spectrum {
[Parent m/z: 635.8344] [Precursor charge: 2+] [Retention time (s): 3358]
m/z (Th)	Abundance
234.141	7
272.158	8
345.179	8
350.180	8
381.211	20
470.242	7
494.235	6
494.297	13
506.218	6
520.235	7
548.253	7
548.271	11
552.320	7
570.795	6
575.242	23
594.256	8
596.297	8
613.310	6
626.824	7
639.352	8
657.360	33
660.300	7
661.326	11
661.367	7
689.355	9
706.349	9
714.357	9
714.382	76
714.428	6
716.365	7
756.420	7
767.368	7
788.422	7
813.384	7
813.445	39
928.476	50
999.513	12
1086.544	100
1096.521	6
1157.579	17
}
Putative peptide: LASADVGYLFSK (near certain)
PTMs: none | Monoisotopic mass: 1269.6605 Da | Error: -4.9 ppm | Intensity explained: 65% | Backbone bonds with an ion: 10 of 11 | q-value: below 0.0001 | Protein match: Mas-related G-protein coupled receptor member F (MRGPRF, Q96AM1) | Protein positions: 85-96 | Order not shown by the fragments: S11-K12
What each peak is:
- y10, 1086.544
- y6, 714.382
- y8, 928.476
- y7, 813.445
- y5, 657.360
- y3, 381.211
- y11, 1157.579
- y4, 494.297
- y9, 999.513
- b3, 272.158
- b7-18, 596.297
- y5-18, 639.352
- y2, 234.141
- precursor-18(2+), 626.824

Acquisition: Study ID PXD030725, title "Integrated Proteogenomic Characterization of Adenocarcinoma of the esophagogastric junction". Biological source: Homo sapiens. Sample details: material: esophagogastric junction tissue. Digest: trypsin. Which instrument? autoflex.